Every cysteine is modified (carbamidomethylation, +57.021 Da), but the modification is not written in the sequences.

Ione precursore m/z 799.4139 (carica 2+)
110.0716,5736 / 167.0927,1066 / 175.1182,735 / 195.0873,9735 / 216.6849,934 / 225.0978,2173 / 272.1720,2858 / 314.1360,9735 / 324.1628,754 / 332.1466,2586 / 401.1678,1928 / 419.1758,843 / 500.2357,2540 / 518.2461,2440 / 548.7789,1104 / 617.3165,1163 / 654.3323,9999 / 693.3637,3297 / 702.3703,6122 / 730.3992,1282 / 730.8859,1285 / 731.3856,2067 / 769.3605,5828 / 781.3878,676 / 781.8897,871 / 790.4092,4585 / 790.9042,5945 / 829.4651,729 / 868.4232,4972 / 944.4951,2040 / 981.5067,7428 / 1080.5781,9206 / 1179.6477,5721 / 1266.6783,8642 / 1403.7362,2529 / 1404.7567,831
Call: HGHSVVLVDSGTHPR [99%]
Calculated mass: 1596.8121 Da
Bond coverage: 11 of 14
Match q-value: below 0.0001
Order not shown by the fragments: S10-H13
Marked peaks: 110.0716 immonium H | 167.0927 a2 | 175.1182 y1 | 195.0873 b2 | 225.0978 int HS | 272.1720 y2 | 314.1360 b3-H2O | 332.1466 b3 | 401.1678 b4-H2O | 419.1758 b4 | 500.2357 b5-H2O | 518.2461 b5 | 617.3165 b6 | 654.3323 y6 | 693.3637 y13-H2O²⁺ | 702.3703 y13²⁺ | 730.3992 b7 | 730.8859 y14²⁺ | 731.3856 y14²⁺ isotope | 769.3605 y7 | 790.4092 prec-H2O²⁺ | 790.9042 prec-NH3²⁺ | 829.4651 b8 | 868.4232 y8 | 944.4951 b9 | 981.5067 y9 | 1080.5781 y10 | 1179.6477 y11 | 1266.6783 y12 | 1403.7362 y13

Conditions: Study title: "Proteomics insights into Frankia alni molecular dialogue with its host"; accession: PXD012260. organism=Frankia alni ACN14a. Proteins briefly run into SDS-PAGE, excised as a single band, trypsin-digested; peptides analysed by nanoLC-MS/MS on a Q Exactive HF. Recorded for this sample: strain: ACN14a. Protein digestion was performed with trypsin.